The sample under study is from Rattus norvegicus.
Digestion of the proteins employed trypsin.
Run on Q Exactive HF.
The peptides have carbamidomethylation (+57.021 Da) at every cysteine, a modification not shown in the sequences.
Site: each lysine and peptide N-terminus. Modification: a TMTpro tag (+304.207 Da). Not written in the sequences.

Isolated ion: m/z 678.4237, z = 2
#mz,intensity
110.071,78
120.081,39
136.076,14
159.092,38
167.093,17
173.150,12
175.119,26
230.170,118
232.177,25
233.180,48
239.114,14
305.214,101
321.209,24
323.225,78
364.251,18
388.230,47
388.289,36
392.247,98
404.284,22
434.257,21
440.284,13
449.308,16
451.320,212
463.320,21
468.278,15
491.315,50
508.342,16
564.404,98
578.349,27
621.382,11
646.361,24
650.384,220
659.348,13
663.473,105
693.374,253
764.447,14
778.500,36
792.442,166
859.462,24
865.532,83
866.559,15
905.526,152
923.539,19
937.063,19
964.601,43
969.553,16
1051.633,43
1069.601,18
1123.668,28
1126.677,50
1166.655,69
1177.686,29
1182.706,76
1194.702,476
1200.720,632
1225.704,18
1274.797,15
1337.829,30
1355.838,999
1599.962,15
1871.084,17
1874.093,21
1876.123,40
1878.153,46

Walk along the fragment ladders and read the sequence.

From precursor m/z 678.4237 and charge 2+, the neutral mass comes to 1354.833 Da.

y series, C-terminal end first, starting from the mass of water plus a proton (19.018):
y1 451.320: +432.302 = K(+304.21)
y2 564.404: +113.084 = L/I
y3 663.473: +99.069 = V
y4 778.500: +115.027 = D
y5 865.532: +87.032 = S
y6 964.601: +99.069 = V
Delta mass, final y ion to intact peptide (MH+): 391.24 = S with the terminal +304.21

Reading from the N-terminal end, the b series starts at a proton (1.007):
b1 392.247: +391.240 = S with the terminal +304.21
b2 491.315: +99.068 = V
b3 578.349: +87.034 = S
b4 693.374: +115.025 = D
b5 792.442: +99.068 = V
b6 905.526: +113.084 = L/I
MH+ - H2O - last b ion: 432.30 = K(+304.21)

Answer: the peptide is SVSDVLK, with calculated mass 1354.832 Da. Caveat: nothing in these steps tells L from I.

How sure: high, 99%
Annotation:
intact tag	305.214
a1	364.251
b1	392.247
y1	451.320
a2	463.320
b2	491.315
y2	564.404
b3	578.349
y3	663.473
b4	693.374
a5	764.447
y4	778.500
b5	792.442
y5	865.532
b6	905.526
y6	964.601
parent	1355.838